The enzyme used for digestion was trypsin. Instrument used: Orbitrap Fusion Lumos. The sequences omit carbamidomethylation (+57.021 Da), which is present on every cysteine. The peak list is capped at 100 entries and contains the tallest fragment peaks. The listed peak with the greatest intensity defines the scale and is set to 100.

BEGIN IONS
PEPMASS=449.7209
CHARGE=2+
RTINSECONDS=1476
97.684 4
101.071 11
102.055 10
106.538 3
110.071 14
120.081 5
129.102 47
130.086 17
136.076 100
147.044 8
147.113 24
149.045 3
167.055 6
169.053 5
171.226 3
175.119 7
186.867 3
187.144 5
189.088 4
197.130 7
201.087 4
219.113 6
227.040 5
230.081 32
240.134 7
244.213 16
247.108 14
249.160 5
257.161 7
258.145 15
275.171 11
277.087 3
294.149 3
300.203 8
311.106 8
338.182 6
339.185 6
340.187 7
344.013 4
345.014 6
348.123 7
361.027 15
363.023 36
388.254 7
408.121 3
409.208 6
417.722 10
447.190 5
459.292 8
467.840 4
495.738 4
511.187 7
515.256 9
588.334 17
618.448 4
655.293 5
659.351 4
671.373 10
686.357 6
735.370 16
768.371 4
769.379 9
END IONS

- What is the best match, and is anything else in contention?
  #1 YM(+15.99)EAIQK | 99%

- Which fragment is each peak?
  y1+ 147.113 | y2+ 275.171 | y3+ 388.254 | y4+ 459.292 | y5+ 588.334 | y6+ 735.370 | b2+ 311.106 | b4+ 511.187 | y1-H2O+ 129.102 | y1-NH3+ 130.086 | y2-H2O+ 257.161 | y2-NH3+ 258.145 | y6-CH4SO+ 671.373 | b2-CH4SO+ 247.108 | b4-CH4SO+ 447.190 | precursor-CH4SO++ 417.722 | M(+15.99)EA internal 348.123 | imm(Q) 101.071 | imm(E) 102.055 | imm(Y) 136.076

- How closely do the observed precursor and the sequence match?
  The expected m/z is 449.7206, making the error +0.7 ppm.

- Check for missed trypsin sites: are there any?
  No missed sites.

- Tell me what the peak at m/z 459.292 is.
  m/z 459.292 is due to y4+, that is, the last 4 residues (AIQK), charge 1+.